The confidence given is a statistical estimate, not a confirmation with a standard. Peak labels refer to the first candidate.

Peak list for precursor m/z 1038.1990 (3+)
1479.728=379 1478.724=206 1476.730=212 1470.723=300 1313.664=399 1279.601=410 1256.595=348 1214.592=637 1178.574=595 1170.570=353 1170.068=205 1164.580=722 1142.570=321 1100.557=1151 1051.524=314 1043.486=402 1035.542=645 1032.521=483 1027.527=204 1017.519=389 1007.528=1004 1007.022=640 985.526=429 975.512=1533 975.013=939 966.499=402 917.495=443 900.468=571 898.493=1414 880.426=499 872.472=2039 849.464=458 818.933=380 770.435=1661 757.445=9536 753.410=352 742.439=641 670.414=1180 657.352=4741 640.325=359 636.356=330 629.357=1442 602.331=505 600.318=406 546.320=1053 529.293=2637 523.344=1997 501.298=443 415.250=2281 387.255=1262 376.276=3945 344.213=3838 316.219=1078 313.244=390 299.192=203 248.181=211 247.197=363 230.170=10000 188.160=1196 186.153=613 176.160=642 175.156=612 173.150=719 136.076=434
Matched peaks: y1 +K[+229.1629] = 376.276; y2 +F = 523.344; y3 +F = 670.414; y4 +S = 757.445; y5 +N[+0.9840] = 872.472; y6 +Y = 1035.542; y7 +E = 1164.580; y8 +D = 1279.601; y9++ +K[+229.1629] = 818.933; y10++ +Y = 900.468; y12++ +NV = 1007.022; b1 +[+229.1629]-N = 344.213; b2 +A = 415.250; b3 +N = 529.293; b4 +Q = 657.352; b5 +I = 770.435; b6 +Q = 898.493; b7 +S = 985.526; b8 +D = 1100.557; b9 +N = 1214.592; b10 +V = 1313.664; b11 +Y = 1476.730; b12++ +K[+229.1629] = 917.495; b13++ +D = 975.013; b16++ +EYN[+0.9840] = 1178.574; y6-H2O = 1017.519; b4-NH3 = 640.325; b5-NH3 = 753.410; b13-NH3++ = 966.499; b16-NH3++ = 1170.068; a1 = 316.219; a2 = 387.255; a3 = 501.298; a4 = 629.357; a5 = 742.439; p-NH3+++ = 1032.521; int. K[+229.1629]DE = 602.331; int. YK[+229.1629]D = 636.356; imm Y = 136.076; cleaved tag = 230.170; b13++ M+1 = 975.512; y12++ M+1 = 1007.528; b16-NH3++ M+1 = 1170.570
Sequences that fit: {"[+229.1629]-NANQIQSDNVYK[+229.1629]DEYN[+0.9840]SFFK[+229.1629]": "99%"}
Elemental formula: C131[13C]12H213N30[15N]3O44
Precursor mass error: -0.2 ppm
Backbone bonds with an ion: 19 of 19
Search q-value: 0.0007
Species: Mus musculus
Residues the ladder does not order: none

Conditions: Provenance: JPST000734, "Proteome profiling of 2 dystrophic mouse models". Sample: Mus musculus. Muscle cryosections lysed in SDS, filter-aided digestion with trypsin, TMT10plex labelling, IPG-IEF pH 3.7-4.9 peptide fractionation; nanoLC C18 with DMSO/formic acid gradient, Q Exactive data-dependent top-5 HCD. The sample: strain: C57BL/6 background; material: tibialis anterior muscle; health: mixed: healthy and Duchenne muscular dystrophy models; multiplexed genotypes: wild type, mdx, mdx52 (3 mice each); fraction: IEF fraction 28. Digestion was done with trypsin. The instrument was Q Exactive, and the fragmentation method was HCD.